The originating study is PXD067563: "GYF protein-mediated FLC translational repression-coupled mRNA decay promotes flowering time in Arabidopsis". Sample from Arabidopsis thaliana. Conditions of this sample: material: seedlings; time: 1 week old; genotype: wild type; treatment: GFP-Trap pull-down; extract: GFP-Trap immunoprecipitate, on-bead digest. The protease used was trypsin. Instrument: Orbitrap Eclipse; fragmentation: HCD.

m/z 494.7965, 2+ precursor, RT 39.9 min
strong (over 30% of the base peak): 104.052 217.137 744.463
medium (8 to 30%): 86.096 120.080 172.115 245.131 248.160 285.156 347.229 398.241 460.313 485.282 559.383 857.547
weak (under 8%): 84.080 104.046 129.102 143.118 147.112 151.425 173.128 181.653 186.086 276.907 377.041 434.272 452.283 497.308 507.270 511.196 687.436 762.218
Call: MLGQVLVTK
Confidence: very high, 99%
Other possibilities: none
Modifications: none
Precursor mass error: -0.2 ppm
Explained intensity: 79%
Cleavages seen: 8 of 8
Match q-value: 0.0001
Measured neutral mass: 987.578 Da
Order not shown by the fragments: none
Identified fragments: 84.080 = Imm-K-NH3, 86.096 = Imm-L/I, 104.052 = Imm-M, 129.102 = y1-H2O, 147.112 = y1, 186.086 = int(GQ), 217.137 = a2, 245.131 = b2, 248.160 = y2, 285.156 = int(GQV), 347.229 = y3, 398.241 = int(LGQV), 460.313 = y4, 559.383 = y5, 687.436 = y6, 744.463 = y7, 857.547 = y8